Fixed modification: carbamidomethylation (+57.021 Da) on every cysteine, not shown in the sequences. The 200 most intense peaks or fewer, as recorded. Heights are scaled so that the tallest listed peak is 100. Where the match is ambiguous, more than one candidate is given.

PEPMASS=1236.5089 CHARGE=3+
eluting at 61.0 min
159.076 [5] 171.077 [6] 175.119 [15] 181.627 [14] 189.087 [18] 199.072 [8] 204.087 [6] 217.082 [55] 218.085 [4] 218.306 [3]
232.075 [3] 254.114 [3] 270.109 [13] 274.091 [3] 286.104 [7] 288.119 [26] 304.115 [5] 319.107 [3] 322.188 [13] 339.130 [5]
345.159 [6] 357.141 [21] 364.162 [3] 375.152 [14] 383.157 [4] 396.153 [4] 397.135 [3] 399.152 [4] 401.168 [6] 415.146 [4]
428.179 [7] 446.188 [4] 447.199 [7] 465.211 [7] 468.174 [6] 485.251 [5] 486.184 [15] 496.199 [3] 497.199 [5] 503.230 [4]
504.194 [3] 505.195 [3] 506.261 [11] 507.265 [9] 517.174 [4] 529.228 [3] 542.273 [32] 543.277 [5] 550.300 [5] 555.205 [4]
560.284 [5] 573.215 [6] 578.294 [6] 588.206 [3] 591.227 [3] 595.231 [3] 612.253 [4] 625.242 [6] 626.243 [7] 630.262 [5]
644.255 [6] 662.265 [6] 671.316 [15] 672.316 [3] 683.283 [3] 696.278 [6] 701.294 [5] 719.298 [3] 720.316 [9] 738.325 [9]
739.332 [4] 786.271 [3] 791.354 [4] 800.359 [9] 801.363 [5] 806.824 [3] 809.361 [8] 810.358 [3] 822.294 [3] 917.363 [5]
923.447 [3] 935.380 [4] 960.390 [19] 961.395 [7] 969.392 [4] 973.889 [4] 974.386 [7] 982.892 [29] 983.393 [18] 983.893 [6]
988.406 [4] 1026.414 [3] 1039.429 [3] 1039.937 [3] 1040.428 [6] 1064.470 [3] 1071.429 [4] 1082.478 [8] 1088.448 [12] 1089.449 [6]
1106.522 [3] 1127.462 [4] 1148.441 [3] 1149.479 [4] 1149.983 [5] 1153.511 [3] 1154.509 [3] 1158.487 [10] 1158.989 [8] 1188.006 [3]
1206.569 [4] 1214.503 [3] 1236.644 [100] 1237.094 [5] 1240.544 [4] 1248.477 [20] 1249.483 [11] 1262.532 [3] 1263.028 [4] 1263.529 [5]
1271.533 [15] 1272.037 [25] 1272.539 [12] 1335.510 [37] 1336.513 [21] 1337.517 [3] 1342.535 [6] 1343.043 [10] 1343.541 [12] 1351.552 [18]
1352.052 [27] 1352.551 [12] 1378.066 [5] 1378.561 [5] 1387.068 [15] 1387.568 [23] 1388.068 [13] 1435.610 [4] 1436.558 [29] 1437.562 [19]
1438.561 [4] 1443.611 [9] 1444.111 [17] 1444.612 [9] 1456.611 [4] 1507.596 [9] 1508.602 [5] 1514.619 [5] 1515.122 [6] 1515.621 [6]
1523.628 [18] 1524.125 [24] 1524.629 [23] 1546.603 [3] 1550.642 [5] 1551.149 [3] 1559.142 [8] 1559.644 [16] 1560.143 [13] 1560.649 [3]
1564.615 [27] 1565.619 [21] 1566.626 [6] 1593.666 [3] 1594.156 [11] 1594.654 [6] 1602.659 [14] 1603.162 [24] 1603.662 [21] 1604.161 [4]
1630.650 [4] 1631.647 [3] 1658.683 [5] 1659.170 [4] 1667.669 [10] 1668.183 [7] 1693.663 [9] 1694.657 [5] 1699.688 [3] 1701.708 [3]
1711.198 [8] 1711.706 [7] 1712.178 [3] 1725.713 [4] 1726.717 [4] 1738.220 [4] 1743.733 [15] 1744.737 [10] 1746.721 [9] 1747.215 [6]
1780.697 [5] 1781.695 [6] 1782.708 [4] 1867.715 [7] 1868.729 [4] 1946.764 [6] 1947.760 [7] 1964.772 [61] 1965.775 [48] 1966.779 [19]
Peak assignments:
y1	175.12
y2	322.19
y3	485.25
y4	542.27
y5	671.32
y6	800.36
y7	960.39
y8	1088.45
y9	1248.48
y10	1335.51
y11	1436.56
y12	1507.60
y13	1564.62
y14	1693.66
y15	1780.70
y16	1867.72
y17	1964.77
y17++	982.89
y18++	1039.43
y20++	1158.49
y22++	1271.53
y23++	1351.55
y24++	1387.07
y25++	1443.61
y26++	1523.63
y27++	1559.14
y28++	1602.66
b2	217.08
b3	288.12
b4	375.15
b5	504.19
b6	591.23
b7	662.27
b8	822.29
b9	935.38
b15	1630.65
b16	1743.73
y8-NH3	1071.43
y13-H2O	1546.60
y17-H2O	1946.76
y17-H2O++	973.89
y17-NH3++	974.39
y20-H2O++	1149.48
y21-NH3++	1214.50
y22-H2O++	1262.53
y23-H2O++	1342.54
y24-H2O++	1378.07
y26-H2O++	1514.62
y27-NH3++	1550.64
y28-H2O++	1593.67
y28-NH3++	1594.16
y29-NH3++	1658.68
y30-H2O++	1701.71
b2-H2O	199.07
b3-H2O	270.11
b4-H2O	357.14
b5-H2O	486.18
b6-H2O	573.22
b7-H2O	644.26
b9-H2O	917.36
b10-H2O	988.41
b11-H2O	1148.44
b15-H2O++	806.82
b16-H2O	1725.71
a2	189.09
AS internal	159.08
AC internal	232.08
SES-H2O internal	286.10
SES internal	304.12
SAC internal	319.11
ACL internal	345.16
PEH internal	364.16
PSSE internal	401.17
PEHT internal	465.21
PSSEGA internal	529.23
PEHTL internal	578.29
b2 isotope	218.09
y4 isotope	543.28
y5 isotope	672.32
y6 isotope	801.36
y7 isotope	961.40
y17++ isotope	983.39
y17++ 2nd isotope	983.89
y18++ isotope	1039.94
y8 isotope	1089.45
y20-H2O++ isotope	1149.98
y20++ isotope	1158.99
y9 isotope	1249.48
y22-H2O++ isotope	1263.03
y22-H2O++ 2nd isotope	1263.53
y22++ isotope	1272.04
y22++ 2nd isotope	1272.54
y10 isotope	1336.51
y10 2nd isotope	1337.52
y23-H2O++ isotope	1343.04
y23-H2O++ 2nd isotope	1343.54
y23++ isotope	1352.05
y23++ 2nd isotope	1352.55
y24-H2O++ isotope	1378.56
y24++ isotope	1387.57
y24++ 2nd isotope	1388.07
y11 isotope	1437.56
y11 2nd isotope	1438.56
y25++ isotope	1444.11
y25++ 2nd isotope	1444.61
y12 isotope	1508.60
y26-H2O++ isotope	1515.12
y26-H2O++ 2nd isotope	1515.62
y26++ isotope	1524.13
y26++ 2nd isotope	1524.63
y27-NH3++ isotope	1551.15
y27++ isotope	1559.64
y27++ 2nd isotope	1560.14
y27++ 3rd isotope	1560.65
y13 isotope	1565.62
y13 2nd isotope	1566.63
y28-NH3++ isotope	1594.65
y28++ isotope	1603.16
y28++ 2nd isotope	1603.66
y28++ 3rd isotope	1604.16
b15 isotope	1631.65
y14 isotope	1694.66
b16-H2O isotope	1726.72
b16 isotope	1744.74
y15 isotope	1781.70
y15 2nd isotope	1782.71
y16 isotope	1868.73
y17-H2O isotope	1947.76
y17 isotope	1965.78
y17 2nd isotope	1966.78
Call: SEASESACLACPEHTLPSSEGATSCQCEEGYFR [very high, 99%]
Modified residues: only the fixed ones; Calculated monoisotopic mass: 3706.4916 Da; Precursor error: +3.6 ppm; Explained intensity: 76%; Backbone bonds with an ion: 29 of 32

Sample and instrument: Derived from Cricetulus griseus. Enzyme: trypsin. Data were collected with HCD fragmentation on Orbitrap Eclipse.